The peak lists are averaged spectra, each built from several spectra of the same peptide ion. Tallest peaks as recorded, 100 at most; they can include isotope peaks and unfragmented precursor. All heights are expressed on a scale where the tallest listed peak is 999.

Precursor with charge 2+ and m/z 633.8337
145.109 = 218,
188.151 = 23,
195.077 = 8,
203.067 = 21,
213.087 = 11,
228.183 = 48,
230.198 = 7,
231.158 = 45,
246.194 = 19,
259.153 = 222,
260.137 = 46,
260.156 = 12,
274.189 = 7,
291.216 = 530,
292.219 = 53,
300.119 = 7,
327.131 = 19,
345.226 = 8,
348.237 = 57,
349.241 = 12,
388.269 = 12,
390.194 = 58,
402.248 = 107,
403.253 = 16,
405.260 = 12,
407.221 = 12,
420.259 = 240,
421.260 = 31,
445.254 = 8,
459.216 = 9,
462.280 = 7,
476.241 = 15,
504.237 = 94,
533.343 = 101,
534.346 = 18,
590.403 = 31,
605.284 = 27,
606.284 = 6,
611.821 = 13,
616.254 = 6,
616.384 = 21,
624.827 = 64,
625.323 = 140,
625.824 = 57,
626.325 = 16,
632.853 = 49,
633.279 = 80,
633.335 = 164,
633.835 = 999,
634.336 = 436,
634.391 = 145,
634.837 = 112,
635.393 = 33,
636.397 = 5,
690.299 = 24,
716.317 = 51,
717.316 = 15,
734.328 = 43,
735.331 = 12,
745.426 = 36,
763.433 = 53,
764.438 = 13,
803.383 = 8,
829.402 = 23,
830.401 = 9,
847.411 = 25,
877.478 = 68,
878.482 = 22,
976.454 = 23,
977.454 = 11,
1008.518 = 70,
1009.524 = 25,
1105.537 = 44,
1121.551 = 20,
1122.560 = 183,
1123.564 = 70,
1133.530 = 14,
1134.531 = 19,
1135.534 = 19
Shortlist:
- [iTRAQ4plex]-NMNETIEK[iTRAQ4plex] (almost certain)
PTMs: an iTRAQ 4-plex tag on the N-terminus and an iTRAQ 4-plex tag on K8 | Chemical formula: C47[13C]6H91N13[15N]2O18S | Bond coverage: 6 of 7 | Residues whose order the peaks leave open: E4-T5
Fragment annotation: cleaved tag = 145.109 | a1 = 231.158 | b1 = 259.153 | b1 isotope = 260.156 | y1-NH3 = 274.189 | y1 = 291.216 | y1 isotope = 292.219 | b2 = 390.194 | y2-H2O = 402.248 | y2-H2O isotope = 403.253 | y2 = 420.259 | y2 isotope = 421.260 | a3 = 476.241 | b3 = 504.237 | y3 = 533.343 | y3 isotope = 534.346 | b4-NH3 = 616.254 | y4-H2O = 616.384 | prec-H2O++ = 624.827 | prec-NH3++ = 625.323 | prec-NH3++ isotope = 625.824 | prec-NH3++ 2nd isotope = 626.325 | prec++ = 633.835 | prec++ isotope = 634.336 | prec++ 2nd isotope = 634.837 | b5-H2O = 716.317 | b5-H2O isotope = 717.316 | b5 = 734.328 | b5 isotope = 735.331 | y5-H2O = 745.426 | y5 = 763.433 | y5 isotope = 764.438 | b6-H2O = 829.402 | b6-H2O isotope = 830.401 | b6 = 847.411 | y6 = 877.478 | y6 isotope = 878.482 | b7 = 976.454 | b7 isotope = 977.454 | y7 = 1008.518 | y7 isotope = 1009.524

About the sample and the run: organism=Plasmodium falciparum. Fragment ions were generated by HCD.